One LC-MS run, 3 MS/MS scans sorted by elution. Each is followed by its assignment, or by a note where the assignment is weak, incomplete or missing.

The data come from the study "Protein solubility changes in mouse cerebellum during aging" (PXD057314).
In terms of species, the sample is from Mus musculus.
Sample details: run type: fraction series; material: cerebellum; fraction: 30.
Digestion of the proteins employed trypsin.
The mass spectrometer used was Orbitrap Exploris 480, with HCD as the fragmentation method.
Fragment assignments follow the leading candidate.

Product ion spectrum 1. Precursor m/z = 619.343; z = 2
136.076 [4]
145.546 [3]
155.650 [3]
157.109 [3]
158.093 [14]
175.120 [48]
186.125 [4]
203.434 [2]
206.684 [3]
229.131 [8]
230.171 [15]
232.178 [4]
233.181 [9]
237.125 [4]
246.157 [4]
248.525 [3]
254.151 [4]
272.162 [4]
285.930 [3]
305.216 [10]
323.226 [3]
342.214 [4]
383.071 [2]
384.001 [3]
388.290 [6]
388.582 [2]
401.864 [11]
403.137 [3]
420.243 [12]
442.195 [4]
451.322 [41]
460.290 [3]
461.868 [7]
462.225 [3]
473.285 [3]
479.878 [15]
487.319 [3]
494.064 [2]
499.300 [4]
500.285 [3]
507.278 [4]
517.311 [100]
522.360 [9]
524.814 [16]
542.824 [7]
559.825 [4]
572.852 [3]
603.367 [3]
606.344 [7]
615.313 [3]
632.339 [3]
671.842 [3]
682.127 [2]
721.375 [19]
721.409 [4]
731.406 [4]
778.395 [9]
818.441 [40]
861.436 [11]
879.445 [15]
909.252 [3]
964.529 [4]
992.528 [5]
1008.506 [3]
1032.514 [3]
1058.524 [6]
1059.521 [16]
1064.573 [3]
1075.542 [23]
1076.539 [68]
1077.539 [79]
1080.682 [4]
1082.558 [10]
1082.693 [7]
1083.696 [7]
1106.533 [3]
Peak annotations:
  157.109 y1-H2O
  158.093 y1-NH3
  175.120 y1
  229.131 y2-NH3
  246.157 y2
  305.216 cleaved tag
  420.243 b1
  507.278 b2
  731.406 y7
  818.441 y8
  964.529 a7
  992.528 b7
Sequences that fit: {"[TMTpro]-DSTSLSPAR": 0.50}

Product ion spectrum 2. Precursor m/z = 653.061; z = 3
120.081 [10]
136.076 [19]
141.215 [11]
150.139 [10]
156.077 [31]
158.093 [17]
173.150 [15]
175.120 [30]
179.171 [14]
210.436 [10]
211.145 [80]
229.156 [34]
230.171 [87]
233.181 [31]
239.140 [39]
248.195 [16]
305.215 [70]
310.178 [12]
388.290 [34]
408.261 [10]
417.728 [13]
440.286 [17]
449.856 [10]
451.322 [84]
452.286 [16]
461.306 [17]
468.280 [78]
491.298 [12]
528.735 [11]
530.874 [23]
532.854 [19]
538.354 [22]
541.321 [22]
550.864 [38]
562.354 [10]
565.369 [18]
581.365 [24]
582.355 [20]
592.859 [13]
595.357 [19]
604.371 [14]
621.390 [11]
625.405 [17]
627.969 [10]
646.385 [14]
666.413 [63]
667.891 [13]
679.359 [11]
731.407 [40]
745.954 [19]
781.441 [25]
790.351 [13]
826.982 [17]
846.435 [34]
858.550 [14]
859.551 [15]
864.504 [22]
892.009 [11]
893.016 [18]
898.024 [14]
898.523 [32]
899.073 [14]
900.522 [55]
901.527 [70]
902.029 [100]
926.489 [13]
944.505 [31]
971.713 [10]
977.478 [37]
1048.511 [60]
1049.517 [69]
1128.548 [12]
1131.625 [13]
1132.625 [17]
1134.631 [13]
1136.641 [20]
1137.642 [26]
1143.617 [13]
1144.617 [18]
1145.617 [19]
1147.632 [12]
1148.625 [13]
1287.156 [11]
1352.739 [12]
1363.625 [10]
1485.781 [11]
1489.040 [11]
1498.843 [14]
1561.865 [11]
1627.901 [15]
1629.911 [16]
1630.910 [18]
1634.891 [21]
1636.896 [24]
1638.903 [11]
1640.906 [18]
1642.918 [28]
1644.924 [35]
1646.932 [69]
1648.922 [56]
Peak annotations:
  136.076 immonium Y
  305.215 cleaved tag
  440.286 a1
  451.322 y1
  468.280 b1
  562.354 y2-NH3
  581.365 b2
  646.385 b5 2+
  666.413 y3
  781.441 y4
  926.489 y5-H2O
  944.505 y5
Sequences that fit: {"[TMTpro]-YLK[TMTpro]YDSQK[TMTpro]": 0.90}
Explained intensity: 18%; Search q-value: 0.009

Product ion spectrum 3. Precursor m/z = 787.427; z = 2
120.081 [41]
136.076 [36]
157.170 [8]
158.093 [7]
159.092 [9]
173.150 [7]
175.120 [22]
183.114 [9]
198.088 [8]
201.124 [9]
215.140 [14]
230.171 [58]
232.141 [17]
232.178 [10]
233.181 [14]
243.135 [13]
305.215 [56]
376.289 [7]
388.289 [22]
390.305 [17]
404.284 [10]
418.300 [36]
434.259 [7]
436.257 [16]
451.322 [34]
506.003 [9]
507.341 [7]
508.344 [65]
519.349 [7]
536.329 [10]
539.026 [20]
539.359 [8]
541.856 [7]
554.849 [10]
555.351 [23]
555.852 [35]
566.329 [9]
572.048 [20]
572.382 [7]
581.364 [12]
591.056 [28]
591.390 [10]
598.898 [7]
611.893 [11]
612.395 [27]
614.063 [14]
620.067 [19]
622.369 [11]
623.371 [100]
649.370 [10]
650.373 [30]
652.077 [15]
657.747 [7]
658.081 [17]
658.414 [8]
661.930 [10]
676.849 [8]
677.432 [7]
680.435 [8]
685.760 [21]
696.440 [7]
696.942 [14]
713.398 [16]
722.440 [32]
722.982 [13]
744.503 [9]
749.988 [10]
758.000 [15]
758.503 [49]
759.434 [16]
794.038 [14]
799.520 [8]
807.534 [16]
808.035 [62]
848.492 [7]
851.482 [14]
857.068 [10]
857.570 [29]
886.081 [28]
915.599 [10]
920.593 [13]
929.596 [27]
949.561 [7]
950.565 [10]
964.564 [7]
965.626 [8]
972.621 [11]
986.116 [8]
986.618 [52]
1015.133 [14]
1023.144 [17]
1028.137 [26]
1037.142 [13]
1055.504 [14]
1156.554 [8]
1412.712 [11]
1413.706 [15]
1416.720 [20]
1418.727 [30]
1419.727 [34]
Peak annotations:
  136.076 immonium Y
  158.093 y1-NH3
  175.120 y1
  232.141 y2
  305.215 cleaved tag
  390.305 a1
  418.300 b1
  519.349 b2
  848.492 b5
  1055.504 y9
  1156.554 y10
Sequences that fit: {"[TMTpro]-LTPTMMLYSGR": 0.60}